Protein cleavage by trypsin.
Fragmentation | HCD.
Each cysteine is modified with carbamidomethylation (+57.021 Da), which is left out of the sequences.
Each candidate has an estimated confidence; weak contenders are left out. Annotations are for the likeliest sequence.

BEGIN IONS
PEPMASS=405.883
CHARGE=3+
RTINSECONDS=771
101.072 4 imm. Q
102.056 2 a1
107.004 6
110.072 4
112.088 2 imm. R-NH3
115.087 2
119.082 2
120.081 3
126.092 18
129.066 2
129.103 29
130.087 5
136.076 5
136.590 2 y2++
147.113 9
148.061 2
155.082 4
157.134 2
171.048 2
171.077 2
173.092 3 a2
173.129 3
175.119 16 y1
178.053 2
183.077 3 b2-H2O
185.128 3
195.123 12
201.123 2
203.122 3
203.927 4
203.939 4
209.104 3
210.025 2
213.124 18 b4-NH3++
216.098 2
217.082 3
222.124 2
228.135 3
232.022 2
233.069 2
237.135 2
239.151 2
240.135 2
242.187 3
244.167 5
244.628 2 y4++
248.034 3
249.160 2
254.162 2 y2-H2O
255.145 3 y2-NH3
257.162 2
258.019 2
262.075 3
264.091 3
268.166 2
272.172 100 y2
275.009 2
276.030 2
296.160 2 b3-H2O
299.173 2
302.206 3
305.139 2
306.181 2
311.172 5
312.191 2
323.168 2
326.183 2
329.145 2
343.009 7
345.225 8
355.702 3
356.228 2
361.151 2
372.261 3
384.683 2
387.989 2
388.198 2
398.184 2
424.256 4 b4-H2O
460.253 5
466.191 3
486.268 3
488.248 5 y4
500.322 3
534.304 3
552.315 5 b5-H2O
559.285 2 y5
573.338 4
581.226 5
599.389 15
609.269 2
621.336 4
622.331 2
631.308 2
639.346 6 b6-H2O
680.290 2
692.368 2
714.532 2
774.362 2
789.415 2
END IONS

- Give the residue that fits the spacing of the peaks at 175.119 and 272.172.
  The step is 97.053; proline (P) has residue mass 97.053 and matches it.

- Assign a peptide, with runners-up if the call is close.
  EALKQSATDPR, probability 99%

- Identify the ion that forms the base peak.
  m/z 272.172 is due to y2, that is, the last 2 residues (PR), charge 1+.

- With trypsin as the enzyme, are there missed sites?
  The chain stayed uncut after K4, which makes 1.

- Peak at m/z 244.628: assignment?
  It is y4++ at m/z 244.628: the last 4 residues (TDPR), charge 2+.